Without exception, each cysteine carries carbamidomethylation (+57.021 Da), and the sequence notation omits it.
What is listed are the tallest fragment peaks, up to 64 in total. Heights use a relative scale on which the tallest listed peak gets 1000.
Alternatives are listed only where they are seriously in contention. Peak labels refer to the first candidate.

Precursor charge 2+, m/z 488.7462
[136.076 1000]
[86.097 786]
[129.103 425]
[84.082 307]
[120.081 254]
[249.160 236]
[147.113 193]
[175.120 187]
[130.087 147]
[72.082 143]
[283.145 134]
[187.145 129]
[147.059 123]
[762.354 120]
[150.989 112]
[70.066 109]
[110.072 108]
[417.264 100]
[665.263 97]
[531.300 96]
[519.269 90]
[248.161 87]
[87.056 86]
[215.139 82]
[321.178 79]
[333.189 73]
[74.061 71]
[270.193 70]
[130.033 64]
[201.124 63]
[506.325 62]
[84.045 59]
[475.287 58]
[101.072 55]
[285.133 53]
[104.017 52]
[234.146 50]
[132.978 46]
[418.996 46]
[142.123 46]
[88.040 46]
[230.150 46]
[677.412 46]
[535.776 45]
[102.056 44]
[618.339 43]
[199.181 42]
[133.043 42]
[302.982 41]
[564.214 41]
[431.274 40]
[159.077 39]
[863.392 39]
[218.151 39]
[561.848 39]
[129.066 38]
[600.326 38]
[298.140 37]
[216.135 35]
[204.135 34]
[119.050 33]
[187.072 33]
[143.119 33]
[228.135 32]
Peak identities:
* 86.097 = imm(L/I)
* 175.120 = y1
* 187.145 = a2
* 762.354 = y6
* 519.269 = y4
* 87.056 = imm(N)
* 215.139 = b2
* 333.189 = y3
* 74.061 = imm(T)
* 84.045 = imm(E-18)
* 102.056 = imm(E)
ID: LTNEWASR (confidence 99%)
From protein: Sodium/calcium exchanger membrane region domain-containing protein (Esi_0122_0063, D7FIN5); Location: 47-54; Species: Ectocarpus siliculosus; Neutral mass: 975.478 Da; Order taken from the database: L1-T2, N3-E4, A6-S7

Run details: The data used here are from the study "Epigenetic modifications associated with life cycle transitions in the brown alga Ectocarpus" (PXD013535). Species sampled: Ectocarpus siliculosus. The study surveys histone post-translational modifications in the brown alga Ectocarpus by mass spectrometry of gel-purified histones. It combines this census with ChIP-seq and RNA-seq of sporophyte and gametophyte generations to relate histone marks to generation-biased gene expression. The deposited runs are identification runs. The sample: strain: Ec32; material: histones from isolated nuclei; extract: acid-extracted histones, SDS-PAGE gel band, protease digest. Digest: trypsin. Data were collected with HCD fragmentation on Q Exactive HF-X.